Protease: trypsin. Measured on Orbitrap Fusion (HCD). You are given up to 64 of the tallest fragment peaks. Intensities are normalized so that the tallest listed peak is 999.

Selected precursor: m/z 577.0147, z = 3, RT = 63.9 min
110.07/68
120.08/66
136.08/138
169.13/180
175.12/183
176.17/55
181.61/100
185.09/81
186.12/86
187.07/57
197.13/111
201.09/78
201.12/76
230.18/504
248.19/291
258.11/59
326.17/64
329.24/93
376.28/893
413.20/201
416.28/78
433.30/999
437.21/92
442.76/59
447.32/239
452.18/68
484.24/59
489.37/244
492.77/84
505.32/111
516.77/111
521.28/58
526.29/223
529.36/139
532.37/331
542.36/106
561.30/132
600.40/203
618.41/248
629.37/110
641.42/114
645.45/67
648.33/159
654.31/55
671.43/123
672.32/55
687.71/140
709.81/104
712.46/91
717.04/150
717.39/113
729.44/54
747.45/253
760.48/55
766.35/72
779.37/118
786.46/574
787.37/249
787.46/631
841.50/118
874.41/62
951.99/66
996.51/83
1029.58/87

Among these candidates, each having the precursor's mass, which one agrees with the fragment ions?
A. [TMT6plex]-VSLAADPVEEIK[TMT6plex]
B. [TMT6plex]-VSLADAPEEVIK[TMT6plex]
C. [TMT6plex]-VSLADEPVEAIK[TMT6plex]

A. Matched b and y fragment ions: 10 for A, 7 for B and 6 for C.

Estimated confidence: 0.99
Fragment annotation: 376.28 [y1+], 489.37 [y2+], 618.41 [y3+], 747.45 [y4+], 329.24 [b1+], 416.28 [b2+], 529.36 [b3+], 600.40 [b4+], 671.43 [b5+], 786.46 [b6+], 729.44 [y4-H2O+]